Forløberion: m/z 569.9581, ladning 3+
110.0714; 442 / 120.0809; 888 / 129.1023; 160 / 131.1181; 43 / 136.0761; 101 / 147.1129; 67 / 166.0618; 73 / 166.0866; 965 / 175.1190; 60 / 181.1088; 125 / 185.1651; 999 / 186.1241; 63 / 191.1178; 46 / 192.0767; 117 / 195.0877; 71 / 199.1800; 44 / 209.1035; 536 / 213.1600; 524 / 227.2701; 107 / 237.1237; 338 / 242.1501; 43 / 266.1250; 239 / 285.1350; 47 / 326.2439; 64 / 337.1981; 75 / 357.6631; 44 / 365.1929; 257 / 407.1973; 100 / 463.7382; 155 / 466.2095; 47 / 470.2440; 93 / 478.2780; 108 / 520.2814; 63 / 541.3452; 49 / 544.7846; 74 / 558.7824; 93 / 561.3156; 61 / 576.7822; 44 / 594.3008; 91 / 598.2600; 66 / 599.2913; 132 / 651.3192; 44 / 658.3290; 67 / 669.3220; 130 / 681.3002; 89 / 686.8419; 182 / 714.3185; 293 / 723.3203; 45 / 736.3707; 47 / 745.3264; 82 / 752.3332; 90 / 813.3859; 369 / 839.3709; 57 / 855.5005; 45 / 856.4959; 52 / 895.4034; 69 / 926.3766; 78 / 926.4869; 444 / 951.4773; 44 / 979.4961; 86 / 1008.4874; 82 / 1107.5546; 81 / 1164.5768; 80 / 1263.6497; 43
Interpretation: AHGVITASAGNHAQGVAF
Posterior probability: 99%
Modifications: none
Error: +2.1 ppm
Share of listed intensity explained: 60%
Backbone bonds with an ion: 11 of 17
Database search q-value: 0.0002
Specificity: one end was not made by the enzyme
Residues whose order the peaks leave open: A1-H2, T6-N11
Peak identities: Imm-H = 110.0714 | Imm-F = 120.0809 | y1 = 166.0866 | a2 = 181.1088 | internal VI-CO = 185.1651 | internal HG = 195.0877 | b2 = 209.1035 | internal VI = 213.1600 | y2 = 237.1237 | b3 = 266.1250 | a4 = 337.1981 | b4 = 365.1929 | b5 = 478.2780 | b12^2+ = 558.7824 | b6-H2O = 561.3156 | b13^2+ = 594.3008 | b14^2+ = 658.3290 | b15^2+ = 686.8419 | b16^2+ = 736.3707 | b11 = 979.4961

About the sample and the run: Protease used: trypsin. These are HCD spectra.